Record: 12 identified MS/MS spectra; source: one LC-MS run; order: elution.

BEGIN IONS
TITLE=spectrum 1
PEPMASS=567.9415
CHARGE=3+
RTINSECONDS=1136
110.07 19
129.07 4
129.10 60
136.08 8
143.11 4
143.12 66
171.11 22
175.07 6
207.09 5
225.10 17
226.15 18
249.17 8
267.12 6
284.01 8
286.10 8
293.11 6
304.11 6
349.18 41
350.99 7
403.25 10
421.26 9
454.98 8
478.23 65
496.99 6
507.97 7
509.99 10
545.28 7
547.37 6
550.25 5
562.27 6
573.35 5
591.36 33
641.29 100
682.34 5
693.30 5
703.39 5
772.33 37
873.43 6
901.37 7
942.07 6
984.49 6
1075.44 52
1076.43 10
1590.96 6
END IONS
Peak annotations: 349.18: y3 +SSR, 478.23: y4 +E, 641.29: y5 +Y, 772.33: y6 +M, 901.37: y7 +E, 1075.44: y9 +SS, 175.07: int SS, 226.15: int KP, 286.10: int SSE-H2O, 293.11: int YE, 304.11: int SSE, 136.08: imm. Y
Sequence: IKPKC[Carbamidomethyl]SSEMYESSR
Conf.: fairly high

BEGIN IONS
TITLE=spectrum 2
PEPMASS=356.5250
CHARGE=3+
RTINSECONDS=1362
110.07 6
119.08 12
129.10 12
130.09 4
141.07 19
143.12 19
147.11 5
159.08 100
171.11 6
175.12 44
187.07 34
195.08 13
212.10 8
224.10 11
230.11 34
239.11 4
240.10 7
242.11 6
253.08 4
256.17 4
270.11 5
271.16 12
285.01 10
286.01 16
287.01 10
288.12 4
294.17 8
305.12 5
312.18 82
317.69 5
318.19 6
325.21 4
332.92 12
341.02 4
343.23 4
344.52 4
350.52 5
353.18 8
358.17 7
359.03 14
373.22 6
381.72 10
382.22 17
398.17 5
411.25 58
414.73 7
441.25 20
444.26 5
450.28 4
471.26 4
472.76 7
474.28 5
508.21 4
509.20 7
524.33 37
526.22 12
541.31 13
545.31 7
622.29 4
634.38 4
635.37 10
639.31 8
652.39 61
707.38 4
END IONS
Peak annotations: 175.12: y1 +R, 312.18: y2 +H, 411.25: y3 +V, 524.33: y4 +L, 652.39: y5 +Q, 441.25: y7++ +TQ, 187.07: b2 +DA, 288.12: b3 +T, 294.17: y2-H2O, 635.37: y5-NH3, 318.19: y5-NH3++, 382.22: y6-NH3++, 270.11: b3-H2O, 398.17: b4-H2O, 526.22: b5-H2O, 639.31: b6-H2O, 159.08: a2, 350.52: precursor-H2O+++, 212.10: int TQ-H2O, 230.11: int TQ, 358.17: int TQQ, 471.26: int TQQL, 110.07: imm. H
Sequence: DATQQLVHR
Conf.: high

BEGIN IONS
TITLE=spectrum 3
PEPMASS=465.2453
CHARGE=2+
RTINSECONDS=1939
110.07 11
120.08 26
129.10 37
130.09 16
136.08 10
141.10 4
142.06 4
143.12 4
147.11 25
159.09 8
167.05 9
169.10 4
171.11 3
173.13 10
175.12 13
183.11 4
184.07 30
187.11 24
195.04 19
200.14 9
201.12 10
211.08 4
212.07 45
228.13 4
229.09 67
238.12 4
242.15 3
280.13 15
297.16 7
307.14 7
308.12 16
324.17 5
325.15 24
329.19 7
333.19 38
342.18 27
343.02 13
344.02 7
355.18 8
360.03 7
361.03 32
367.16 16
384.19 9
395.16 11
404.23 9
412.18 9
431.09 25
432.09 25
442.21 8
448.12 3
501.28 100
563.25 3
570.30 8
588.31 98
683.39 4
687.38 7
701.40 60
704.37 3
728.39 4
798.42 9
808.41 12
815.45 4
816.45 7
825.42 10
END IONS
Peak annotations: 147.11: y1 +K, 333.19: y2 +W, 404.23: y3 +A, 501.28: y4 +P, 588.31: y5 +S, 701.40: y6 +L, 229.09: b2 +NN, 342.18: b3 +L, 129.10: y1-H2O, 130.09: y1-NH3, 570.30: y5-H2O, 683.39: y6-H2O, 798.42: y7-NH3, 211.08: b2-H2O, 212.07: b2-NH3, 324.17: b3-H2O, 325.15: b3-NH3, 412.18: b4-NH3, 141.10: int PA-CO, 169.10: int PA, 173.13: int LS-CO, 183.11: int LS-H2O, 200.14: int NL-CO, 201.12: int LS, 228.13: int NL, 355.18: int PAW, 442.21: int SPAW, 159.09: imm. W
Sequence: NNLSPAWK
Conf.: high

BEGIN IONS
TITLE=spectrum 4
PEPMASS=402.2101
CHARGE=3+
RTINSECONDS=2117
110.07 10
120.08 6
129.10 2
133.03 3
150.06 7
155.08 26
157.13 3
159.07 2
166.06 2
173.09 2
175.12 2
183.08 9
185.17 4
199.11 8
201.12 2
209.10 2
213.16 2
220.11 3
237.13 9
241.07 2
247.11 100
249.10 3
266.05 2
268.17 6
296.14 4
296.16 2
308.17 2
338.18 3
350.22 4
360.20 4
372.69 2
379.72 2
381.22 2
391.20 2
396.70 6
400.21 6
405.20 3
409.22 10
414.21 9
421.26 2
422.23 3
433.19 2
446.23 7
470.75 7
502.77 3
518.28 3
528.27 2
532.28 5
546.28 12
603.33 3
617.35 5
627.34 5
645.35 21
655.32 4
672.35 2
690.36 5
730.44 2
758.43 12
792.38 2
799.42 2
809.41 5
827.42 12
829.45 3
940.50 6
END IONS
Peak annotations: 150.06: y1 +M, 247.11: y2 +P, 360.20: y3 +L, 655.32: y6 +ASH, 792.38: y7 +H, 396.70: y7++, 446.23: y8++ +V, 502.77: y9++ +I, 183.08: b2-H2O, 296.16: b3-H2O, 603.33: b6-H2O, 690.36: b7-H2O, 827.42: b8-H2O, 414.21: b8-H2O++, 940.50: b9-H2O, 470.75: b9-H2O++, 173.09: a2, 185.17: int IV-CO, 209.10: int HA, 213.16: int IV, 237.13: int VH, 296.14: int HAS, 308.17: int VHA, 338.18: int SHL, 350.22: int IVH, 409.22: int ASHL, 421.26: int AIVH, 433.19: int HASH, 110.07: imm. H
Sequence: EAIVHASHLPM
Conf.: high

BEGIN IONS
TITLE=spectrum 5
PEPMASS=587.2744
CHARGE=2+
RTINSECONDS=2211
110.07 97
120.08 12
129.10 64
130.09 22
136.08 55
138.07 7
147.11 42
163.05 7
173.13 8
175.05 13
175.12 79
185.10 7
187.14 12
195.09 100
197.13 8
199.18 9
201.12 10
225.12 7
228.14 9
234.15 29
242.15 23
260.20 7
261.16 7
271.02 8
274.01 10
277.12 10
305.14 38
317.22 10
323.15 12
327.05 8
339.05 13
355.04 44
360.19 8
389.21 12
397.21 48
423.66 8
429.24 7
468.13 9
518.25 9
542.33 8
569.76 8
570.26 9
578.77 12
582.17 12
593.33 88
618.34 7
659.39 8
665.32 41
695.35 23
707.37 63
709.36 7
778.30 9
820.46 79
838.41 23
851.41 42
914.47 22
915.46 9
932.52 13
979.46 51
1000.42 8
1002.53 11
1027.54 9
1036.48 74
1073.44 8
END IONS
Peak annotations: 175.12: y1 +R, 389.21: y3 +VD, 518.25: y4 +E, 665.32: y5 +F, 851.41: y6 +W, 979.46: y7 +Q, 1036.48: y8 +G, 195.09: b2 +HG, 323.15: b3 +Q, 305.14: b3-H2O, 578.77: precursor-NH3++, 110.07: imm. H, 120.08: imm. F
Sequence: HGQWFEVDR
Conf.: high

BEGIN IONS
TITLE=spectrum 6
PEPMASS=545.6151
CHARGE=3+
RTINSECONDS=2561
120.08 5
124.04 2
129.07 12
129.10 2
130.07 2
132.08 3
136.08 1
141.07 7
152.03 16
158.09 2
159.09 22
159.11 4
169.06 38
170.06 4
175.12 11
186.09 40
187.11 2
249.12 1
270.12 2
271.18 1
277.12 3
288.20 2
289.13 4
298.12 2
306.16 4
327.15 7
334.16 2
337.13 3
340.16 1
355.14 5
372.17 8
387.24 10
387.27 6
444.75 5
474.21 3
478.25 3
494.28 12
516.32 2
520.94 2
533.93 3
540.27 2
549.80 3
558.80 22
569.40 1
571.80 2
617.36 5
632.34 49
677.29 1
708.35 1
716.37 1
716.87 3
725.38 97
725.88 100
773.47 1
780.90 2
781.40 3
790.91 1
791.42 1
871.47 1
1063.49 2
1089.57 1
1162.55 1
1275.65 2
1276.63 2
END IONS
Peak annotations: 175.12: y1 +R, 288.20: y2 +I, 387.27: y3 +V, 516.32: y4 +E, 617.36: y5 +T, 773.47: y6 +R, 387.24: y6++, 444.75: y7++ +D, 494.28: y8++ +V, 558.80: y9++ +E, 632.34: y10++ +F, 725.38: y11++ +W, 186.09: b2 +GQ, 372.17: b3 +W, 271.18: y2-NH3, 871.47: y7-NH3, 549.80: y9-H2O++, 716.37: y11-H2O++, 716.87: y11-NH3++, 780.90: y12-NH3++, 169.06: b2-NH3, 355.14: b3-NH3, 158.09: a2, 249.12: int FE-CO, 277.12: int FE, 306.16: int WF-CO, 334.16: int WF, 120.08: imm. F, 159.09: imm. W, 170.06: b2-NH3 M+1, 725.88: y11++ M+1, 781.40: y12-NH3++ M+1
Sequence: GQWFEVDRTEVIR
Conf.: high

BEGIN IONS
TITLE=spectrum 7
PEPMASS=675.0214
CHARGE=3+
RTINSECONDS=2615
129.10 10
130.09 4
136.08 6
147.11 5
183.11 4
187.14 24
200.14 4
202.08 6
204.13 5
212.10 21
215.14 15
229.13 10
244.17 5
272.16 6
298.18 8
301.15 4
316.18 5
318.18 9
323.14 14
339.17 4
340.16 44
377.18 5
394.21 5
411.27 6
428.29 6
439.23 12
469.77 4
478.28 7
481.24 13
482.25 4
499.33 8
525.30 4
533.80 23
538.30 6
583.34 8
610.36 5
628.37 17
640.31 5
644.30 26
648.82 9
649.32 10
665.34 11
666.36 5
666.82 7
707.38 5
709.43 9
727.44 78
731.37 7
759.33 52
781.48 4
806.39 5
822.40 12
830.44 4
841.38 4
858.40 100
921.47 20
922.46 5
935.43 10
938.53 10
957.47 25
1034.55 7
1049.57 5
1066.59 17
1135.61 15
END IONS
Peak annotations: 147.11: y1 +K, 204.13: y2 +G, 318.18: y3 +N, 481.24: y4 +Y, 644.30: y5 +Y, 759.33: y6 +D, 858.40: y7 +V, 957.47: y8 +V, 648.82: y11++ +PNQ, 428.29: b4, 499.33: b5 +A, 628.37: b6 +E, 727.44: b7 +V, 938.53: b9 +PN, 469.77: b9++, 1066.59: b10 +Q, 533.80: b10++, 583.34: b11++ +V, 129.10: y1-H2O, 130.09: y1-NH3, 301.15: y3-NH3, 841.38: y7-NH3, 298.18: b3-NH3, 610.36: b6-H2O, 709.43: b7-H2O, 1049.57: b10-NH3, 212.10: int PN, 340.16: int PNQ, 439.23: int VPNQ, 538.30: int PNQVV, 136.08: imm. Y, 649.32: y11++ M+1
Sequence: KSVLAEVPNQVVDYYNGK
Conf.: high

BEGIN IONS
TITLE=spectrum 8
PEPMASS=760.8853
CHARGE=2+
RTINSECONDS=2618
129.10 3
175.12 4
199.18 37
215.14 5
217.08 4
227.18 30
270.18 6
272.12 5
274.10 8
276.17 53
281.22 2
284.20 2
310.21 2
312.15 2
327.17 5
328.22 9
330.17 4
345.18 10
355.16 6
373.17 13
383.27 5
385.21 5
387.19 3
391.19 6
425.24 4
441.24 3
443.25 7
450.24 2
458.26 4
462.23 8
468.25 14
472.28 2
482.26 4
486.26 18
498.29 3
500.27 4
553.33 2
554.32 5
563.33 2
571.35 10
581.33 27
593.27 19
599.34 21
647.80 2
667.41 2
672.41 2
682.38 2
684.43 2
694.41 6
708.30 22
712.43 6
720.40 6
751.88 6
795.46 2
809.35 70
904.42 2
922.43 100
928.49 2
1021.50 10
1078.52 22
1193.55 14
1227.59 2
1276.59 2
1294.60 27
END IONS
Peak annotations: 175.12: y1 +R, 276.17: y2 +T, 391.19: y3 +D, 462.23: y4 +A, 593.27: y5 +M, 708.30: y6 +D, 809.35: y7 +T, 922.43: y8 +I, 1021.50: y9 +V, 1078.52: y10 +G, 1193.55: y11 +D, 1294.60: y12 +T, 647.80: y12++, 227.18: b2 +IL, 328.22: b3 +T, 443.25: b4 +D, 500.27: b5 +G, 599.34: b6 +V, 712.43: b7 +I, 928.49: b9 +TD, 904.42: y8-H2O, 1276.59: y12-H2O, 310.21: b3-H2O, 425.24: b4-H2O, 482.26: b5-H2O, 581.33: b6-H2O, 694.41: b7-H2O, 795.46: b8-H2O, 1227.59: b12-H2O, 199.18: a2, 472.28: a5, 571.35: a6, 684.43: a7, 751.88: precursor-H2O++, 215.14: int LT, 217.08: int TD, 270.18: int GVI, 272.12: int DGV, 274.10: int TDG, 312.15: int LTD-H2O, 330.17: int LTD, 373.17: int TDGV, 385.21: int DGVI, 387.19: int LTDG
Sequence: ILTDGVITDMADTR
Conf.: high

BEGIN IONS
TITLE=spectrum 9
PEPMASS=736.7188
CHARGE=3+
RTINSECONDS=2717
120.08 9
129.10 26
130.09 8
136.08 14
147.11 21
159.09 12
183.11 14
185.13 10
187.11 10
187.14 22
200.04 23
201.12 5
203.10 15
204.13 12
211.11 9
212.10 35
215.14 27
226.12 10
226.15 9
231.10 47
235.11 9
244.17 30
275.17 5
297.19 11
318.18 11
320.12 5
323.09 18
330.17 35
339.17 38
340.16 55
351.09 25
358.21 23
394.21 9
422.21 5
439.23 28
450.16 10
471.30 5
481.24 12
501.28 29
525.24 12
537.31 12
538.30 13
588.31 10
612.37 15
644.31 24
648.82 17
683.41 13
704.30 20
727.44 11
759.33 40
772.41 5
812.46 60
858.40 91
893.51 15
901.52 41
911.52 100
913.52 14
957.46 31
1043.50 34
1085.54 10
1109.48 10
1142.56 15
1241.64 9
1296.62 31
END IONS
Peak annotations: 147.11: y1 +K, 204.13: y2 +G, 318.18: y3 +N, 481.24: y4 +Y, 644.31: y5 +Y, 759.33: y6 +D, 858.40: y7 +V, 957.46: y8 +V, 1085.54: y9 +Q, 1296.62: y11 +PN, 648.82: y11++, 185.13: b2 +LA, 129.10: y1-H2O, 130.09: y1-NH3, 187.11: y2-NH3, 340.16: int PNQ, 439.23: int VPNQ, 538.30: int PNQVV, 136.08: imm. Y
Sequence: LAKSVLAEVPNQVVDYYNGK picked at isotope +1
Conf.: fairly high

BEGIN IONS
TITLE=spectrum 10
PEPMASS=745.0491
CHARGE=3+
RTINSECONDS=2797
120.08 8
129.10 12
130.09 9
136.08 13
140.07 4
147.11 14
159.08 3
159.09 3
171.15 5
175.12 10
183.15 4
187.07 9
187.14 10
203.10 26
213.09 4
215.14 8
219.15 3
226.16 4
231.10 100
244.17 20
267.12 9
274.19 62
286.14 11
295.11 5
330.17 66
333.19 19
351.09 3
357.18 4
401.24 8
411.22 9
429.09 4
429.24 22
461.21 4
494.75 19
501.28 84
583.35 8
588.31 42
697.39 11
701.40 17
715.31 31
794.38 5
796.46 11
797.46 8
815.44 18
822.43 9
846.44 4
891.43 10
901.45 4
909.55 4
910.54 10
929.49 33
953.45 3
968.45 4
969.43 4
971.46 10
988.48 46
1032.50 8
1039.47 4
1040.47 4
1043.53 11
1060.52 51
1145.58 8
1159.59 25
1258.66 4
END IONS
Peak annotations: 147.11: y1 +K, 333.19: y2 +W, 501.28: y4 +PA, 588.31: y5 +S, 701.40: y6 +L, 815.44: y7 +N, 929.49: y8 +N, 1060.52: y9 +M, 1159.59: y10 +V, 1258.66: y11 +V, 129.10: y1-H2O, 130.09: y1-NH3, 330.17: int TEV, 429.24: int TEVV, 159.09: imm. W
Sequence: [Gln->pyro-Glu]-QQLVHRTEVVMNNLSPAWK
Conf.: fairly high

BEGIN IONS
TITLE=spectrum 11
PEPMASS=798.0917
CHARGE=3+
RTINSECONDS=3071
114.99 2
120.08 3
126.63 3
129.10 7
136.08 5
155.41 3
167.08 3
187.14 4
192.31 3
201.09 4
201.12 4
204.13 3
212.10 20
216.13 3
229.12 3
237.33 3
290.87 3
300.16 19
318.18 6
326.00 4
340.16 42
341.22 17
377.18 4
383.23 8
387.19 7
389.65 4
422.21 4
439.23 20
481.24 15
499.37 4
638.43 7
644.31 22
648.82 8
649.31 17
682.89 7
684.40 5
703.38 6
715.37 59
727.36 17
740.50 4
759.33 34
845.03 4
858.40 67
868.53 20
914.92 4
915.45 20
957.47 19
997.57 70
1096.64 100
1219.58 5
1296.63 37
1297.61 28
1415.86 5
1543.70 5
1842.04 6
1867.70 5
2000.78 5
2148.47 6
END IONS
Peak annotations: 204.13: y2 +GK, 318.18: y3 +N, 481.24: y4 +Y, 644.31: y5 +Y, 759.33: y6 +D, 858.40: y7 +V, 957.47: y8 +V, 1296.63: y11 +PNQ, 648.82: y11++, 684.40: b7, 868.53: b9 +LA, 997.57: b10 +E, 1096.64: b11 +V, 129.10: y1-H2O, 201.09: int AE, 201.12: int EV-CO, 212.10: int PN, 216.13: int KS, 229.12: int EV, 300.16: int AEV, 340.16: int PNQ, 439.23: int VPNQ, 136.08: imm. Y
Sequence: [Carbamyl]-AALAKSVLAEVPNQVVDYYNGK
Conf.: high

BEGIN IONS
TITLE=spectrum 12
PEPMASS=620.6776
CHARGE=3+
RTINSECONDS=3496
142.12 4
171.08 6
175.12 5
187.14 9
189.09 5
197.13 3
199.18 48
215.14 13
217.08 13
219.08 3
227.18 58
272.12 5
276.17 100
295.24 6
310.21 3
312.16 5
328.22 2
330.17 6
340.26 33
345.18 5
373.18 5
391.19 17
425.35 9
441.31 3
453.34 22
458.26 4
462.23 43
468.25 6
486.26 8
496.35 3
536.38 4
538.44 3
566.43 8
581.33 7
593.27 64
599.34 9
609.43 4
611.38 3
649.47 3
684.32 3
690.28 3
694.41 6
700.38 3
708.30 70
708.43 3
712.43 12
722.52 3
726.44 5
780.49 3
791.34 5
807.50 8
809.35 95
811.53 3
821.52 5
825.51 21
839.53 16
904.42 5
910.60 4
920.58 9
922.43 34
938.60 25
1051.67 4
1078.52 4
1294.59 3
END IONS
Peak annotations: 175.12: y1 +R, 276.17: y2 +T, 391.19: y3 +D, 462.23: y4 +A, 593.27: y5 +M, 708.30: y6 +D, 809.35: y7 +T, 922.43: y8 +I, 1078.52: y10 +GV, 1294.59: y12 +TD, 227.18: b2 +IL, 340.26: b3 +L, 453.34: b4 +I, 566.43: b5 +L, 839.53: b8 +TDG, 938.60: b9 +V, 1051.67: b10 +I, 690.28: y6-H2O, 791.34: y7-H2O, 904.42: y8-H2O, 649.47: b6-H2O, 821.52: b8-H2O, 920.58: b9-H2O, 199.18: a2, 425.35: a4, 538.44: a5, 811.53: a8, 910.60: a9, 187.14: int LT-CO, 189.09: int TD-CO, 197.13: int LT-H2O, 215.14: int LT, 217.08: int TD, 272.12: int DGV, 310.21: int ILT-H2O, 312.16: int LTD-H2O, 328.22: int ILT, 330.17: int LTD, 441.31: int LILT
Sequence: ILLILTDGVITDMADTR
Conf.: high

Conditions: Sample origin: Homo sapiens. Fragmented using HCD.